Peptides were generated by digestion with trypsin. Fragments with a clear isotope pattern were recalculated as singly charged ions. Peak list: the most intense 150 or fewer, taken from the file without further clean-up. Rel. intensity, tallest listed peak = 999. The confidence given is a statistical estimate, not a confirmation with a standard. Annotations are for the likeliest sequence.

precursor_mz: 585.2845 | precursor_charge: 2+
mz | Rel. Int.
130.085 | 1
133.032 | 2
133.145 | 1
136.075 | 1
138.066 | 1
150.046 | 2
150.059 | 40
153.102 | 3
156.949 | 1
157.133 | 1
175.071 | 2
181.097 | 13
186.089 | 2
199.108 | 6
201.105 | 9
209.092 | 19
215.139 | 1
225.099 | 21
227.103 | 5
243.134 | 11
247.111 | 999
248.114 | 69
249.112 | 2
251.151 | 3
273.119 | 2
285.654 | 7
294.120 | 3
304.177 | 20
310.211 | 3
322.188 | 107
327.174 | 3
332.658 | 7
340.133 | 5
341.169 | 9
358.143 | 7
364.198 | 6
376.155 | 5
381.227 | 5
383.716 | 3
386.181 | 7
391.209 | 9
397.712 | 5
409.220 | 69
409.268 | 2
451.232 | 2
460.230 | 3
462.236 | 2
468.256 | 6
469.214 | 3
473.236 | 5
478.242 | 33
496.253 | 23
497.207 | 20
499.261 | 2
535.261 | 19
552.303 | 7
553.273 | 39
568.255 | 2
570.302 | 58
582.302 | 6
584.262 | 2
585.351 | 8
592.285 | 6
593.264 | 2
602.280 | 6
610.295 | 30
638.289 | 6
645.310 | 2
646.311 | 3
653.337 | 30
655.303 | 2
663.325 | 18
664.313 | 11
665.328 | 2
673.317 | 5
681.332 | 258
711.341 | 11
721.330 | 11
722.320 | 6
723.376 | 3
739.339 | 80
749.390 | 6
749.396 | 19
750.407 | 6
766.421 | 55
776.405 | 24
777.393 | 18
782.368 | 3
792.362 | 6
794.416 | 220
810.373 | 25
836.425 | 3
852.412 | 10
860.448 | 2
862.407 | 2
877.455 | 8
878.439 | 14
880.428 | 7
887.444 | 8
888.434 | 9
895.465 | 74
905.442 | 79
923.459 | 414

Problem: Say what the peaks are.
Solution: y1 at 150.059, a2 at 157.133, int SS at 175.071, int GQ at 186.089, int EP-CO at 199.108, int EP-H2O at 209.092, int LE-CO at 215.139, int HS at 225.099, int EP at 227.103, int LE at 243.134, y2 at 247.111, y2 isotope at 248.114, int LH at 251.151, int SGQ at 273.119, b3-H2O at 304.177, b3 at 322.188, b7-NH3++ at 332.658, b7++ at 341.169, y3-H2O at 358.143, y3 at 376.155, a4 at 381.227, b4-H2O at 391.209, b8++ at 397.712, b4 at 409.220, b9++ at 462.236, a5 at 468.256, b5-H2O at 478.242, b5 at 496.253, b6-H2O at 535.261, b6 at 553.273, a7 at 653.337, b7-H2O at 663.325, b7-NH3 at 664.313, b7 at 681.332, a8 at 766.421, b8-H2O at 776.405, b8-NH3 at 777.393, b8 at 794.416, a9 at 895.465, b9-H2O at 905.442, b9 at 923.459

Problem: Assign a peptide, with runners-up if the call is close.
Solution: ALHSSGQLEPM
Est. probability: 0.99
Lower-ranked matches: n/a

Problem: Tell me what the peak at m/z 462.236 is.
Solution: Identity of m/z 462.236: b9++ - the first 9 residues (ALHSSGQLE), charge 2+.

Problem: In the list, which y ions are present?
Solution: y1, y2 and y3.